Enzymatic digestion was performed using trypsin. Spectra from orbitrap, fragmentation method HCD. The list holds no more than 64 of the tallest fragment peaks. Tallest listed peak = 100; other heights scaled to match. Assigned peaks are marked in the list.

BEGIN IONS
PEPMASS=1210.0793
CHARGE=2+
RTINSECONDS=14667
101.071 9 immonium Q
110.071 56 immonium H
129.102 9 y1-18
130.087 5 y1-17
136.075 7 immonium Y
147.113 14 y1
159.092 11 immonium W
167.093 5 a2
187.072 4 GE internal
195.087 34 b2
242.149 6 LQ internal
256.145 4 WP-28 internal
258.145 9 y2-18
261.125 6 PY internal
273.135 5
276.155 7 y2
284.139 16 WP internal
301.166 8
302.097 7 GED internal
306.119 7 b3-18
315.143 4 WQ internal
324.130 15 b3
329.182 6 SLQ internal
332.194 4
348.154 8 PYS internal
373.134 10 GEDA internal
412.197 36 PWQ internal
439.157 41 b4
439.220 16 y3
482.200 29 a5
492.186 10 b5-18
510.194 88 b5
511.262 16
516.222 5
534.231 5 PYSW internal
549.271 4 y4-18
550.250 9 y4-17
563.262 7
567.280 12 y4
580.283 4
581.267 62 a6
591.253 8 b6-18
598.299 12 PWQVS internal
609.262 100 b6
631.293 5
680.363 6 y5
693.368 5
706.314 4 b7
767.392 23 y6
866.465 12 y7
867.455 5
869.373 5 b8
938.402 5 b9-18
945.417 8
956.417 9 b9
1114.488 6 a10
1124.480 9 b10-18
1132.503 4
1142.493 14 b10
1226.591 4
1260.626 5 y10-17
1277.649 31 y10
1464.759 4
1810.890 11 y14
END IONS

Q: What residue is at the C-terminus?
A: Lysine, i.e. K.

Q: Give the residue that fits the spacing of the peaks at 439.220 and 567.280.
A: Measured gap 128.060 versus residue mass 128.059: a match to glutamine (Q).

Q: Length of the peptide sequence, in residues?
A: It contains 20 residues.

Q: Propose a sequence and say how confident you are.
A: HGEDAVPYSWPWQVSLQYEK (very high)

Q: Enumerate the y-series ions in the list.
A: y1, y2, y3, y4, y5, y6, y7, y10 and y14.

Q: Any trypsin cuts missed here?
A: No site was missed.

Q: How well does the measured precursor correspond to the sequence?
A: The mass error is +6.6 ppm, as the calculated m/z is 1210.0713.

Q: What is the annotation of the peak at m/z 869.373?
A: mz=869.373; ion=b8; description=the first 8 residues (HGEDAVPY), charge 1+